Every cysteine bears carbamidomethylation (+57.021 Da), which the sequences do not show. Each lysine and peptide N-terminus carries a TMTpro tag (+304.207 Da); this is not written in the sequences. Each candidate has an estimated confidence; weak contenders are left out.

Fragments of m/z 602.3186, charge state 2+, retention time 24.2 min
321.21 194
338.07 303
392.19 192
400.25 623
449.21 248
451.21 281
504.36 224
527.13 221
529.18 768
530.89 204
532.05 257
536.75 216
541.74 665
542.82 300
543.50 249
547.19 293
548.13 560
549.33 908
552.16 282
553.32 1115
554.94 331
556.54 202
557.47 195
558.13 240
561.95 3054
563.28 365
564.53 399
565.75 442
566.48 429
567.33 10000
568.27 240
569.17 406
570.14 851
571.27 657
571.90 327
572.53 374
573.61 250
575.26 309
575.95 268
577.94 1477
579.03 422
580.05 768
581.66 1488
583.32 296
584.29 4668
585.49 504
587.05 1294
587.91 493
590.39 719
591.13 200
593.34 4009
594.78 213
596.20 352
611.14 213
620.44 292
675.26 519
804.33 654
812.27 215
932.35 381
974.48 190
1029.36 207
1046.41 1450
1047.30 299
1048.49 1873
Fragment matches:
  400.25 y3
  812.27 y7
  392.19 b1
  449.21 b2
  675.26 b4
  804.33 b5
  932.35 b6
  1029.36 b7
  593.34 precursor-18^2
Matches:
1. SGPEEQPR: fairly high
Modified residues: only the fixed ones; Theoretical neutral mass: 1202.6216 Da; Precursor error: +0.9 ppm; Intensity explained: 14%; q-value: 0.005; Source protein: Distal membrane-arm assembly complex protein 2 (DMAC2, Q9NW81); Position in protein: 242-249; Protein's organism: Homo sapiens

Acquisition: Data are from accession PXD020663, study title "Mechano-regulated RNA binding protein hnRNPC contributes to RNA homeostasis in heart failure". Species of origin: Homo sapiens. The study asks how extracellular matrix remodelling in heart failure changes the RNA-binding protein hnRNPC, its localisation to the sarcomeric Z-disk, and alternative splicing. The proteomics part uses hnRNPC immunoprecipitation and TMT-labelled quantitative proteomics. Cleaved with trypsin. Instrument used: Orbitrap Fusion Lumos. Fragmentation used: CID. Fragment masses are of low resolution, good to about 0.5 m/z.